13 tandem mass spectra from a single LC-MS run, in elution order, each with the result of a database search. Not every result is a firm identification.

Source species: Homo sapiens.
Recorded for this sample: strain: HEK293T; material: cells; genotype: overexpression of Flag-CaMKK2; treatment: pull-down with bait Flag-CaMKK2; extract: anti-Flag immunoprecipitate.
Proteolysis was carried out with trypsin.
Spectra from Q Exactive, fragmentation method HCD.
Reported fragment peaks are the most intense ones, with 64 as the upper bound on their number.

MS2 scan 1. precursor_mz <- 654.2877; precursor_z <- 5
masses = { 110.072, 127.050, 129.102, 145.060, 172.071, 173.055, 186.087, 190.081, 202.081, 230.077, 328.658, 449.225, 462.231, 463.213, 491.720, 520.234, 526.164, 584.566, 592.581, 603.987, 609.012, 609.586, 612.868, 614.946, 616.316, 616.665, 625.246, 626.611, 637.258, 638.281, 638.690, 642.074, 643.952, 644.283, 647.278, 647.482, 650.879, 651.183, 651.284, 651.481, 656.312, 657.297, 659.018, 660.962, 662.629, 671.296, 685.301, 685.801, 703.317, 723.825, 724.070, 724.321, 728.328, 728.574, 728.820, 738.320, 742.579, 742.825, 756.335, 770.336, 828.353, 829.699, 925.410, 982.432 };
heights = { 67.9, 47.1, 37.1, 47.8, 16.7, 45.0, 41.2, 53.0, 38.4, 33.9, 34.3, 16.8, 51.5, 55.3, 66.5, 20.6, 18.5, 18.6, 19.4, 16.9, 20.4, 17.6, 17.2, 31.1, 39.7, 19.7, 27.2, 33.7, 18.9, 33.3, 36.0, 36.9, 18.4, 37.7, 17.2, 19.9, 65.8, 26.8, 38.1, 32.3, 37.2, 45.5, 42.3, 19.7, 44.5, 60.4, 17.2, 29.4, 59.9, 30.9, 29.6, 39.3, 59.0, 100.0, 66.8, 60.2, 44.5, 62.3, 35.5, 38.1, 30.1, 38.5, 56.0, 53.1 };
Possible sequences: unassigned
Precursor neutral mass: 3266.402 Da

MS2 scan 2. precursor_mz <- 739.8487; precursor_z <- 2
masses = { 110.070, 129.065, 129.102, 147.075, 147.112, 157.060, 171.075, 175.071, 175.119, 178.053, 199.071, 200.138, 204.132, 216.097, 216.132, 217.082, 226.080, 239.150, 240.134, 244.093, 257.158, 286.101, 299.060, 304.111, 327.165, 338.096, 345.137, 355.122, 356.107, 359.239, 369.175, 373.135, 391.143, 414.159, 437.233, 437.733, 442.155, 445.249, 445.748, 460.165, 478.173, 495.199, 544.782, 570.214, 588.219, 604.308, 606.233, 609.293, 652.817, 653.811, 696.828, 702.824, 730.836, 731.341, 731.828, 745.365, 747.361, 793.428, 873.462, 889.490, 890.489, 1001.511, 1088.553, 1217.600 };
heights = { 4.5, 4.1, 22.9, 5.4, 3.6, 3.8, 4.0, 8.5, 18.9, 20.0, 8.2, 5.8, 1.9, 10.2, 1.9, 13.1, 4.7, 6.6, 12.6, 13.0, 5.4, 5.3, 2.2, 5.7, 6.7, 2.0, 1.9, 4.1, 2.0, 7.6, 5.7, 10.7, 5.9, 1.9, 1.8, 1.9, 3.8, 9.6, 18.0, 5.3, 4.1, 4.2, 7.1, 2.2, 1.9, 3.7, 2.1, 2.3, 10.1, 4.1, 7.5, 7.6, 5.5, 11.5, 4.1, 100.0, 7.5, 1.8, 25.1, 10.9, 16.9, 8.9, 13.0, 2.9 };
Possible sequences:
1. SSSESQKPC[Carbamidomethyl]EALR, probability 99%
Protein's organism: Homo sapiens
Precursor neutral mass: 1477.683 Da
Termini: one end was not made by the enzyme
Annotation: 175.12 -> y1; 359.24 -> y3; 745.37 -> y6; 873.46 -> y7; 437.23 -> y7^2; 1001.51 -> y8; 1088.55 -> y9; 544.78 -> y9^2; 1217.60 -> y10; 609.29 -> y10^2; 652.82 -> y11^2; 175.07 -> b2; 391.14 -> b4; 478.17 -> b5; 606.23 -> b6; 157.06 -> b2-18; 244.09 -> b3-18; 373.14 -> b4-18; 460.17 -> b5-18; 588.22 -> b6-18; 147.08 -> a2; 730.84 -> precursor-18^2; 731.34 -> precursor-17^2; 199.07 -> internal SE-18; 216.10 -> internal SQ; 217.08 -> internal SE; 257.16 -> internal QK; 286.10 -> internal SSE-18; 304.11 -> internal SSE; 345.14 -> internal ESQ; 437.73 -> y7^2 M+1

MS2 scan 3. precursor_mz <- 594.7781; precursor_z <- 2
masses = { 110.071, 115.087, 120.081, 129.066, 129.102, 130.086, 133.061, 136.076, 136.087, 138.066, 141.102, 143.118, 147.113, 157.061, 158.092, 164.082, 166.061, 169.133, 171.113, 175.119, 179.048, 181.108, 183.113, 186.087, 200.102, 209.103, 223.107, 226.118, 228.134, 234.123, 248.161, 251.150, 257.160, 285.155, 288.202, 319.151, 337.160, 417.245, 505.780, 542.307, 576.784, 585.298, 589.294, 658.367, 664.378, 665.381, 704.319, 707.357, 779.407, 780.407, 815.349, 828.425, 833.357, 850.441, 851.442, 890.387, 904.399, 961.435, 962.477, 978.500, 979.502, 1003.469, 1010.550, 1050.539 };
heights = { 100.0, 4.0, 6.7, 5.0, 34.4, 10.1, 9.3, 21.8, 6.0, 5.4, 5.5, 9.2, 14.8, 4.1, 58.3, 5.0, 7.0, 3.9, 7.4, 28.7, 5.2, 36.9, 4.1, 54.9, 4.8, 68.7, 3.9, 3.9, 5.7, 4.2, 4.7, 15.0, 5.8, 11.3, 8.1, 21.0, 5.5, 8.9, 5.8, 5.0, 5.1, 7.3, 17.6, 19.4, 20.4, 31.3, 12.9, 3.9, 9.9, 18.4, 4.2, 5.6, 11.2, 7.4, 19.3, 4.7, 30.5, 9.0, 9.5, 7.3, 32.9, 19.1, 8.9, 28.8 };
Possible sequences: no peptide assigned
Precursor neutral mass: 1187.542 Da

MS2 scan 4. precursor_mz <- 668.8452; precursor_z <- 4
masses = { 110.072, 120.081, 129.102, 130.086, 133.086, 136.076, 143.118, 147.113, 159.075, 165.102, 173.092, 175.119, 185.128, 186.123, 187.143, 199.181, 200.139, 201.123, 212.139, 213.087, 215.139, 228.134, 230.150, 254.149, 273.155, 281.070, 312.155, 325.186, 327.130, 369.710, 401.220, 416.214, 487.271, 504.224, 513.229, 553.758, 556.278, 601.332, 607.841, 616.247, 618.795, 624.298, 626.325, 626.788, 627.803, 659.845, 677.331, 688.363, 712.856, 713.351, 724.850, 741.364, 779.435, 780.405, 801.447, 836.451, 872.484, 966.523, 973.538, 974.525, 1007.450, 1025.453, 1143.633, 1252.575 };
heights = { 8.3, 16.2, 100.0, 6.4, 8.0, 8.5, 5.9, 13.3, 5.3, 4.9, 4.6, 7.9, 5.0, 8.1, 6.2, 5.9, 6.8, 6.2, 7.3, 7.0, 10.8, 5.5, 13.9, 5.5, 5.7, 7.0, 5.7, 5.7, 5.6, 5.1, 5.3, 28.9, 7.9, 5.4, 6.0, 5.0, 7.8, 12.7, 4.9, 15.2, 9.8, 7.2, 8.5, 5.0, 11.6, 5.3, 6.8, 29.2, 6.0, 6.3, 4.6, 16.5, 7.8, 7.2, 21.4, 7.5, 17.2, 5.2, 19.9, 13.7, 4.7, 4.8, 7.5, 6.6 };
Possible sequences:
1. TKPQD[Carbamidomethyl]MISAGGESVAGITAISGKPGDK, probability 10%
2. TKPQDMISAGGE[Carbamidomethyl]SVAGITAISGKPGDK, probability 10%
3. TKPQDM[Carbamidomethyl]ISAGGESVAGITAISGKPGDK, probability 10%
Precursor neutral mass: 2671.352 Da
Annotation, assuming the first: 147.11 -> y1; 416.21 -> y4; 601.33 -> y6; 688.36 -> y7; 801.45 -> y8; 872.48 -> y9; 973.54 -> y10; 487.27 -> y10^2; 325.19 -> y10^3; 1143.63 -> y12; 607.84 -> y13^2; 230.15 -> b2; 228.13 -> b4^2; 129.10 -> y1-18; 130.09 -> y1-17; 212.14 -> b2-18; 273.16 -> internal SGK

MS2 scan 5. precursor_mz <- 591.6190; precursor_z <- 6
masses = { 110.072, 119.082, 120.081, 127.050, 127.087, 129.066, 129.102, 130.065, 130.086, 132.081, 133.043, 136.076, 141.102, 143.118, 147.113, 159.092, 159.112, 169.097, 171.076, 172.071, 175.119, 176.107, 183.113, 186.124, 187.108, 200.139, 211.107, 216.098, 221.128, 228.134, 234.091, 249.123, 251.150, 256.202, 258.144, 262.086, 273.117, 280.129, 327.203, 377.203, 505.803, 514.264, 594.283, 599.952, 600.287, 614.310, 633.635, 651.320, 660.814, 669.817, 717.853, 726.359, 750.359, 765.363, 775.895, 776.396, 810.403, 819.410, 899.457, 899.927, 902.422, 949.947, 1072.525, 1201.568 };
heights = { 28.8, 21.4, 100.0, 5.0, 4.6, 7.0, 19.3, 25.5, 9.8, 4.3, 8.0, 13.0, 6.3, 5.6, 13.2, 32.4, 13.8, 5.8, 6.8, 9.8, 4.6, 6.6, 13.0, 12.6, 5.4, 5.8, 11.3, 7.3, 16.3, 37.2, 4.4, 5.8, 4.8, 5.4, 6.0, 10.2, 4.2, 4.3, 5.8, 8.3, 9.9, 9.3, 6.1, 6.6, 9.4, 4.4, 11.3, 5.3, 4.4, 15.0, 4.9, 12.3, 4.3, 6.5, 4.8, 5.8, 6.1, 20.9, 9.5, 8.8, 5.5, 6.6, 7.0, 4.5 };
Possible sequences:
1. LNVQK[Carbamidomethyl]SNWEAGNTFTC[Carbamidomethyl]SVLHEGLHNHHTEK, probability 40%
2. LNVQKSNWE[Carbamidomethyl]AGNTFTC[Carbamidomethyl]SVLHEGLHNHHTEK, probability 30%
Precursor neutral mass: 3543.670 Da
Annotation, assuming the first: 147.11 -> y1; 377.20 -> y3; 514.26 -> y4; 651.32 -> y5; 765.36 -> y6; 902.42 -> y7; 1072.53 -> y9; 1201.57 -> y10; 669.82 -> y11^2; 726.36 -> y12^2; 775.90 -> y13^2; 819.41 -> y14^2; 599.95 -> y15^3; 949.95 -> y16^2; 633.64 -> y16^3; 228.13 -> b2; 327.20 -> b3; 614.31 -> b10^2; 750.36 -> b13^2; 129.10 -> y1-18; 130.09 -> y1-17; 258.14 -> y2-18; 249.12 -> y4-17^2; 660.81 -> y11-18^2; 717.85 -> y12-17^2; 810.40 -> y14-18^2; 211.11 -> b2-17; 200.14 -> a2; 129.07 -> internal AG; 159.11 -> internal SV-28; 169.10 -> internal SV-18; 172.07 -> internal GN; 187.11 -> internal SV; 216.10 -> internal NT; 234.09 -> internal TC[Carbamidomethyl]-28; 251.15 -> internal LH; 262.09 -> internal TC[Carbamidomethyl]; 273.12 -> internal GNT; 110.07 -> immonium H; 120.08 -> immonium F; 133.04 -> immonium C(cam); 159.09 -> immonium W; 600.29 -> y15^3 M+1; 776.40 -> y13^2 M+1

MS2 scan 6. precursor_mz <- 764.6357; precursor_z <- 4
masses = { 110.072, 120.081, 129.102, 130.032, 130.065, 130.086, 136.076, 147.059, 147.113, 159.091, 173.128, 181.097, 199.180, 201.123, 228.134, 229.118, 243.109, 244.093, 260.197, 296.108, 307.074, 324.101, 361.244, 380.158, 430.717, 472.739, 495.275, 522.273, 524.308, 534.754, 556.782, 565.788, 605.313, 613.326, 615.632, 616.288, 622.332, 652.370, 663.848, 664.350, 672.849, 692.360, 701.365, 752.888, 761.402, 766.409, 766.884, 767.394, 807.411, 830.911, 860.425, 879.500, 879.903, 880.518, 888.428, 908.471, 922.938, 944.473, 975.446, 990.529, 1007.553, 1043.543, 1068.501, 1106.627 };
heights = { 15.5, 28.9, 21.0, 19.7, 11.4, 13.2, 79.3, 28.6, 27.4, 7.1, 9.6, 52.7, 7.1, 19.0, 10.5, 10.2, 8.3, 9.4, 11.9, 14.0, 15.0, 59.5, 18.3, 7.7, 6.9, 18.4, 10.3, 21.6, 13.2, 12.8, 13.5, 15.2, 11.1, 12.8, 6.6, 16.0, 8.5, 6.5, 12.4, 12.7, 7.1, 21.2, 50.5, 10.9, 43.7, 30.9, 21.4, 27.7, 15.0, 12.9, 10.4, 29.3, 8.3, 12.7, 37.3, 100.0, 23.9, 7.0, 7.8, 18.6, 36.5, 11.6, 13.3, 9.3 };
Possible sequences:
1. RPTVESHHVSITGMQDC[Propionamide]VQLNQYTLK, probability 75%
Precursor neutral mass: 3054.514 Da
Annotation: 147.11 -> y1; 260.20 -> y2; 361.24 -> y3; 524.31 -> y4; 652.37 -> y5; 766.41 -> y6; 879.50 -> y7; 1007.55 -> y8; 1106.63 -> y9; 807.41 -> b7; 944.47 -> b8; 472.74 -> b8^2; 1043.54 -> b9; 522.27 -> b9^2; 565.79 -> b10^2; 622.33 -> b11^2; 672.85 -> b12^2; 701.37 -> b13^2; 766.88 -> b14^2; 830.91 -> b15^2; 888.43 -> b16^2; 975.45 -> b17^2; 129.10 -> y1-18; 130.09 -> y1-17; 990.53 -> y8-17; 495.28 -> y8-18^2; 556.78 -> b10-18^2; 613.33 -> b11-18^2; 663.85 -> b12-18^2; 692.36 -> b13-18^2; 173.13 -> internal TV-28; 201.12 -> internal TV; 228.13 -> internal VQ; 229.12 -> internal VE; 243.11 -> internal NQ; 244.09 -> internal QD; 110.07 -> immonium H; 136.08 -> immonium Y; 664.35 -> b12-18^2 M+1

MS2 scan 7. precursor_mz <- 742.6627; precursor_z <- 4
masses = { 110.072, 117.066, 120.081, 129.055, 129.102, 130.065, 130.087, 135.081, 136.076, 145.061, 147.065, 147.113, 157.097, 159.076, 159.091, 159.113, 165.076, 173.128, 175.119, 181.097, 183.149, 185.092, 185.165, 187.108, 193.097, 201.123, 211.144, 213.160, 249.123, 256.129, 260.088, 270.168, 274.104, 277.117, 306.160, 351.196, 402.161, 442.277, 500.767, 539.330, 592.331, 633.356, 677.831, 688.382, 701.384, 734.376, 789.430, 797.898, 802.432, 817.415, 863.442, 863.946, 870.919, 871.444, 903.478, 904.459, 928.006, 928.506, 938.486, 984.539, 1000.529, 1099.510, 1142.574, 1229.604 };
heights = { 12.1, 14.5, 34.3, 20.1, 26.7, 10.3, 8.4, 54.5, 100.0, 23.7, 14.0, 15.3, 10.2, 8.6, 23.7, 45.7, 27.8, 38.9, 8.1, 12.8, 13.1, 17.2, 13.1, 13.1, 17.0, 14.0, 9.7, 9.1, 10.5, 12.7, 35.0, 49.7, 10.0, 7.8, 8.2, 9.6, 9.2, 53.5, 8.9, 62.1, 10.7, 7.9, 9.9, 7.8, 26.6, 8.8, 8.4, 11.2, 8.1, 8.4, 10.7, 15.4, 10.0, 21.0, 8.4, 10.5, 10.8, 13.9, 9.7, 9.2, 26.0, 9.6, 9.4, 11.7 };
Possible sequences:
1. KPLPDHVSIVEPKD[Carbamidomethyl]EILPTTPISEQK, probability 10%
2. KPLPDHVSIVEPK[Carbamidomethyl]DEILPTTPISEQK, probability 10%
3. KPLPDHVSIVEPKDE[Carbamidomethyl]ILPTTPISEQK, probability 5%
4. KPLPDHVSIVE[Carbamidomethyl]PKDEILPTTPISEQK, probability 5%
Precursor neutral mass: 2966.622 Da
Annotation, assuming the first: 147.11 -> y1; 701.38 -> y6; 351.20 -> y6^2; 802.43 -> y7; 903.48 -> y8; 1000.53 -> y9; 500.77 -> y9^2; 688.38 -> b6; 928.01 -> b16^2; 984.54 -> b17^2; 129.10 -> y1-18; 130.09 -> y1-17; 110.07 -> immonium H; 928.51 -> b16^2 M+1

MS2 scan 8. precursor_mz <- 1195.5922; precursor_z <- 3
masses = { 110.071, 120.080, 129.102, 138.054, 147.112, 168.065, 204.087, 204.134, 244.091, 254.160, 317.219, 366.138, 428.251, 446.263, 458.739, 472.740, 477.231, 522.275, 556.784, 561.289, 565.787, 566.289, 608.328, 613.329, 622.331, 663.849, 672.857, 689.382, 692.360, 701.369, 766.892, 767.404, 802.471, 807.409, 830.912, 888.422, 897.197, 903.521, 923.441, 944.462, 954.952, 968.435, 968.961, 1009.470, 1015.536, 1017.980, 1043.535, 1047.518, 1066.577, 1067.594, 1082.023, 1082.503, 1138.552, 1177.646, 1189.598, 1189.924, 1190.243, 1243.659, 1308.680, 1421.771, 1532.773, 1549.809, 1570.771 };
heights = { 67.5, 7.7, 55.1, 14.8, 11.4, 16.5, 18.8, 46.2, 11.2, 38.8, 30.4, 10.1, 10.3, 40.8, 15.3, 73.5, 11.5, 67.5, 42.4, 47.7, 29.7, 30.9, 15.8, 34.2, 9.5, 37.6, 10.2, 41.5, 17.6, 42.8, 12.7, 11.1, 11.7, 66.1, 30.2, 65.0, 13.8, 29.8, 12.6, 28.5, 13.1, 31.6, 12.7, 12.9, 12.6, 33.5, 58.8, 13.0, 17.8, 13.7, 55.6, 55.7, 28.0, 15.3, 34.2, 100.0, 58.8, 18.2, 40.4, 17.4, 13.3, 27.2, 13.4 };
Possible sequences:
1. RPTVESHHVSITGMQDC[Carbamidomethyl]VQLNQYTLKDEIGK isolated at M+1, probability 98%
Protein's organism: Homo sapiens
Precursor neutral mass: 3583.755 Da (M+1 peak)
Annotation: 147.11 -> y1; 204.13 -> y2; 317.22 -> y3; 446.26 -> y4; 561.29 -> y5; 689.38 -> y6; 802.47 -> y7; 903.52 -> y8; 1066.58 -> y9; 1308.68 -> y11; 1421.77 -> y12; 1549.81 -> y13; 254.16 -> b2; 807.41 -> b7; 944.46 -> b8; 472.74 -> b8^2; 1043.54 -> b9; 522.28 -> b9^2; 565.79 -> b10^2; 1243.66 -> b11; 622.33 -> b11^2; 672.86 -> b12^2; 701.37 -> b13^2; 1532.77 -> b14; 766.89 -> b14^2; 830.91 -> b15^2; 888.42 -> b16^2; 968.44 -> b17^2; 1017.98 -> b18^2; 1082.02 -> b19^2; 1138.55 -> b20^2; 129.10 -> y1-18; 428.25 -> y4-18; 566.29 -> b5-17; 556.78 -> b10-18^2; 613.33 -> b11-18^2; 663.85 -> b12-18^2; 692.36 -> b13-18^2; 1009.47 -> b18-17^2; 1189.60 -> precursor-17^3; 244.09 -> internal QD; 110.07 -> immonium H; 1189.92 -> precursor-17^3 M+1

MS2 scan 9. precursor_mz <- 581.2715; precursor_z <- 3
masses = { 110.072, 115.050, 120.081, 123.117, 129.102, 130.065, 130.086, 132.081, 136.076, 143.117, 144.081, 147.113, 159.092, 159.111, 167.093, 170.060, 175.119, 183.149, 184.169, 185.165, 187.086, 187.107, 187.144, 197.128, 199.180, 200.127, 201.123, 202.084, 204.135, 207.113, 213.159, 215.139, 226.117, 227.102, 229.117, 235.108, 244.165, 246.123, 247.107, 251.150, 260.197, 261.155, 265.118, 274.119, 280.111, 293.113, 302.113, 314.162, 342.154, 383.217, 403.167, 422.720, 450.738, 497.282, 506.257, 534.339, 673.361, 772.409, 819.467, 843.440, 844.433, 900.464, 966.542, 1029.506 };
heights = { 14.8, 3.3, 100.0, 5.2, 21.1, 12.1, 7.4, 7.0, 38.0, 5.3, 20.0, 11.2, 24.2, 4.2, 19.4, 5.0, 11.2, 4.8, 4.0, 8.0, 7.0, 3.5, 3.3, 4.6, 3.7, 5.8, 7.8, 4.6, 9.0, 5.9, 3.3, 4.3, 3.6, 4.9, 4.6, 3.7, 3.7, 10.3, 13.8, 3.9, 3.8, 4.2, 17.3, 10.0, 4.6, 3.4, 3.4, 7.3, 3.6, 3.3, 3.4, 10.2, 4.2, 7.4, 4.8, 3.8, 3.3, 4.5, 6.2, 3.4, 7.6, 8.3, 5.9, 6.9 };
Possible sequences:
1. EYFSWEGAFQH[Carbamidomethyl]VGK, probability 70%
Precursor neutral mass: 1740.793 Da
Annotation: 147.11 -> y1; 204.14 -> y2; 497.28 -> y4; 772.41 -> y6; 843.44 -> y7; 900.46 -> y8; 450.74 -> y8^2; 1029.51 -> y9; 293.11 -> b2; 129.10 -> y1-18; 130.09 -> y1-17; 187.11 -> y2-17; 506.26 -> y9-18^2; 265.12 -> a2; 207.11 -> internal FS-28; 235.11 -> internal FS; 246.12 -> internal SW-28; 274.12 -> internal SW; 110.07 -> immonium H; 120.08 -> immonium F; 136.08 -> immonium Y; 159.09 -> immonium W

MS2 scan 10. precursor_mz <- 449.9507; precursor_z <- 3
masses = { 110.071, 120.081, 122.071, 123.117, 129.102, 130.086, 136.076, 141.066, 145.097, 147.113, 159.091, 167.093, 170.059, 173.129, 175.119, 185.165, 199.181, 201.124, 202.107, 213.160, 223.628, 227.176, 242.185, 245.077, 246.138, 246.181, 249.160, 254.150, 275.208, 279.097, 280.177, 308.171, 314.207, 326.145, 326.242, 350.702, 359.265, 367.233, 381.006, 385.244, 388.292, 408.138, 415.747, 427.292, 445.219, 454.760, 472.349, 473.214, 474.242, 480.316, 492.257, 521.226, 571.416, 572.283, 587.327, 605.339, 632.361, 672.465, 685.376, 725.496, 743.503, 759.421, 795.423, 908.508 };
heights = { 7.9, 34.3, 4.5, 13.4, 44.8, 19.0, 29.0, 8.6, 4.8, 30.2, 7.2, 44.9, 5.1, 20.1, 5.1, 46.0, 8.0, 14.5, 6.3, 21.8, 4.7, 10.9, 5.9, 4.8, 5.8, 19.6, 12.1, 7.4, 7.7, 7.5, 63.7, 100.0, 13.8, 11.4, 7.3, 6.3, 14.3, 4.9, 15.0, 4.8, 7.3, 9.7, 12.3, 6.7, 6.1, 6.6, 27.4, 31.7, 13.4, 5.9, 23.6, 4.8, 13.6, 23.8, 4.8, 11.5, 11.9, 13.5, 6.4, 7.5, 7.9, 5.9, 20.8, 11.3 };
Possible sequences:
1. [Carbamidomethyl]-HIPSLATVILVK, probability 45%
2. H[Carbamidomethyl]IPSLATVILVK, probability 30%
Precursor neutral mass: 1346.830 Da
Annotation, assuming the first: 147.11 -> y1; 246.18 -> y2; 359.27 -> y3; 472.35 -> y4; 571.42 -> y5; 672.47 -> y6; 743.50 -> y7; 308.17 -> b2; 492.26 -> b4; 605.34 -> b5; 129.10 -> y1-18; 130.09 -> y1-17; 725.50 -> y7-18; 474.24 -> b4-18; 587.33 -> b5-18; 759.42 -> b7-18; 167.09 -> a1; 280.18 -> a2; 173.13 -> internal SL-28; 185.17 -> internal VI-28; 199.18 -> internal IL-28; 201.12 -> internal SL; 213.16 -> internal VI; 227.18 -> internal IL; 314.21 -> internal TVI; 326.24 -> internal VIL; 385.24 -> internal LATV; 427.29 -> internal TVIL; 110.07 -> immonium H

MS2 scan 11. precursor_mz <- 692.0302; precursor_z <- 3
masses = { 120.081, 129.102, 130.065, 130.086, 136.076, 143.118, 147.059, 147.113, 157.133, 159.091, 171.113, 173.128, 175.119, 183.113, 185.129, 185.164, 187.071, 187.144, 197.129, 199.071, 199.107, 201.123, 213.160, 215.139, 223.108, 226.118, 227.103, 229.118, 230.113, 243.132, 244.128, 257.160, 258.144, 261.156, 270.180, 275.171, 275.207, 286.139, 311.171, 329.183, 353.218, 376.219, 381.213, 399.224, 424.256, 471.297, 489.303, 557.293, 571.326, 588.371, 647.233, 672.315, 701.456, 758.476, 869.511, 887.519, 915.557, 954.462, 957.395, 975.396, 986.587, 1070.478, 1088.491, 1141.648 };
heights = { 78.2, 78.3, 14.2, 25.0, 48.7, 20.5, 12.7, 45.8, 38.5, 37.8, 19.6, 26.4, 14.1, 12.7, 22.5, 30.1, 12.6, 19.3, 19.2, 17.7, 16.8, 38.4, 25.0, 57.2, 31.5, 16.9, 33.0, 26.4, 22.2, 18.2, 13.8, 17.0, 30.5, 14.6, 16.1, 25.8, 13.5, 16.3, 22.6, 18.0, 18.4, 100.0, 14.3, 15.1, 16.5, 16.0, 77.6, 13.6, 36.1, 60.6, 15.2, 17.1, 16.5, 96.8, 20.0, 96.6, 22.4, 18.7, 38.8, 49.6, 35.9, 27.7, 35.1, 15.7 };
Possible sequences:
1. LGGTIDDC[Carbamidomethyl]E[Methyl]LVEGLVLTQK, probability 75%
2. LGGTIDD[Methyl]C[Carbamidomethyl]ELVEGLVLTQK, probability 10%
Protein's organism: Homo sapiens
Precursor neutral mass: 2073.069 Da
Annotation, assuming the first: 147.11 -> y1; 275.17 -> y2; 376.22 -> y3; 489.30 -> y4; 588.37 -> y5; 701.46 -> y6; 758.48 -> y7; 887.52 -> y8; 986.59 -> y9; 171.11 -> b2; 329.18 -> b4; 557.29 -> b6; 672.32 -> b7; 1088.49 -> b10; 129.10 -> y1-18; 130.09 -> y1-17; 257.16 -> y2-18; 258.14 -> y2-17; 471.30 -> y4-18; 869.51 -> y8-18; 311.17 -> b4-18; 424.26 -> b5-18; 957.40 -> b9-18; 1070.48 -> b10-18; 143.12 -> a2; 185.16 -> internal LV-28; 187.07 -> internal EG; 187.14 -> internal TI-28; 197.13 -> internal TI-18; 201.12 -> internal ID-28; 213.16 -> internal LV; 215.14 -> internal TI; 229.12 -> internal ID; 230.11 -> internal TQ; 270.18 -> internal GLV; 286.14 -> internal VEG; 399.22 -> internal LVEG

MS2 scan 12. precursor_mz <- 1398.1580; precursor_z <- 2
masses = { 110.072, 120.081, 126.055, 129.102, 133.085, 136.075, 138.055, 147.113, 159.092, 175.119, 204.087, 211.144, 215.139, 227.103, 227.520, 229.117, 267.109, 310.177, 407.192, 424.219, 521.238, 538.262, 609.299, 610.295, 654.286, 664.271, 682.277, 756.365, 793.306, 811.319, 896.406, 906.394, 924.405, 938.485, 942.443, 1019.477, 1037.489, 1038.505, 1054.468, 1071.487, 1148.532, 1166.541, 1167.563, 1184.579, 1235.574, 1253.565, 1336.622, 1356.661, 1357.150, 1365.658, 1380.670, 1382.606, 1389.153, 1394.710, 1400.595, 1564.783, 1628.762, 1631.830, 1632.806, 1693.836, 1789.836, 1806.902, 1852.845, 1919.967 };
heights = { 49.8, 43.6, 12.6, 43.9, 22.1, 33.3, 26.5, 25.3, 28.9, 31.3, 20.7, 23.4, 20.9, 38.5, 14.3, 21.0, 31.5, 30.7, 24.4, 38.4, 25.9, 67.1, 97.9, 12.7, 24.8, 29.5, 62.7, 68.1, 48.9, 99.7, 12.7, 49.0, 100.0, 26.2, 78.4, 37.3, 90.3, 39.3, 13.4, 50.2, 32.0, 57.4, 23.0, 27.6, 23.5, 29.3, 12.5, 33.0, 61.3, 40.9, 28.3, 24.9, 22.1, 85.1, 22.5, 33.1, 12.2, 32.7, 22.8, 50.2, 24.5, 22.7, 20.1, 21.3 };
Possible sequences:
1. ETGQEHELIESM[Oxidation]PLLEWFANNYK isolated at M+1, probability 99%
Protein's organism: Homo sapiens
Precursor neutral mass: 2794.301 Da (M+1 peak)
Annotation: 147.11 -> y1; 310.18 -> y2; 424.22 -> y3; 538.26 -> y4; 609.30 -> y5; 756.37 -> y6; 942.44 -> y7; 1071.49 -> y8; 1184.58 -> y9; 1394.71 -> y11; 1628.76 -> y13; 682.28 -> b6; 811.32 -> b7; 924.41 -> b8; 1037.49 -> b9; 1166.54 -> b10; 1253.57 -> b11; 1400.60 -> b12; 1852.85 -> b16; 129.10 -> y1-18; 407.19 -> y3-17; 521.24 -> y4-17; 1054.47 -> y8-17; 1564.78 -> y13-64; 1806.90 -> y15-64; 664.27 -> b6-18; 793.31 -> b7-18; 906.39 -> b8-18; 1019.48 -> b9-18; 1148.53 -> b10-18; 654.29 -> a6; 896.41 -> a8; 1365.66 -> precursor-64^2; 1389.15 -> precursor-17^2; 211.14 -> internal PL; 267.11 -> internal EH; 110.07 -> immonium H; 120.08 -> immonium F; 136.08 -> immonium Y; 159.09 -> immonium W

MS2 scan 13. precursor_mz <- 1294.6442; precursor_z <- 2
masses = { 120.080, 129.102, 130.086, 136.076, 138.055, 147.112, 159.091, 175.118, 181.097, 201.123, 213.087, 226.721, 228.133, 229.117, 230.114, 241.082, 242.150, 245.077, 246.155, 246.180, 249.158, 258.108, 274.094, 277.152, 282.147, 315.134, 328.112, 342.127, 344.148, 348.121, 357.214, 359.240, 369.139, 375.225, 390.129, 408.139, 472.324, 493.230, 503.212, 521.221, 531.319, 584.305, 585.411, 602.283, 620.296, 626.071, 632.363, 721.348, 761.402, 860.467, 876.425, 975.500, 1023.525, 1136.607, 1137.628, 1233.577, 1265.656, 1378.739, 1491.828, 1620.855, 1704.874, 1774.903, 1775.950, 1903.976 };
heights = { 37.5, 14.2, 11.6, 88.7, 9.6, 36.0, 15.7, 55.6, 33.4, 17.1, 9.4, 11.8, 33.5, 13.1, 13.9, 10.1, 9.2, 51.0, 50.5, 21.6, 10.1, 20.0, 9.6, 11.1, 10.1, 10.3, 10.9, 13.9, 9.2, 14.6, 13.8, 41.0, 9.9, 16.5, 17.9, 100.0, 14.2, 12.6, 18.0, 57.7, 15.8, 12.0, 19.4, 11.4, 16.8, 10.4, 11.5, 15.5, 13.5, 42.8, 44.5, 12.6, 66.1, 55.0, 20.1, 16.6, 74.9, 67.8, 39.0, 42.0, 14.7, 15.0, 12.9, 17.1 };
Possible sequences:
1. EDYLVEAM[Oxidation]EILELYC[Carbamidomethyl]DLLLAR isolated at M+1, probability 99%
Protein's organism: Homo sapiens
Precursor neutral mass: 2587.274 Da (M+1 peak)
Annotation: 175.12 -> y1; 246.16 -> y2; 359.24 -> y3; 472.32 -> y4; 585.41 -> y5; 860.47 -> y7; 1023.53 -> y8; 1136.61 -> y9; 1265.66 -> y10; 1378.74 -> y11; 1491.83 -> y12; 1620.86 -> y13; 245.08 -> b2; 408.14 -> b3; 521.22 -> b4; 620.30 -> b5; 1903.98 -> y16-64; 975.50 -> y16-18^2; 390.13 -> b3-18; 503.21 -> b4-18; 602.28 -> b5-18; 493.23 -> a4; 201.12 -> internal VE-28; 229.12 -> internal VE; 249.16 -> internal YL-28; 277.15 -> internal YL; 348.12 -> internal EAM[Oxidation]; 136.08 -> immonium Y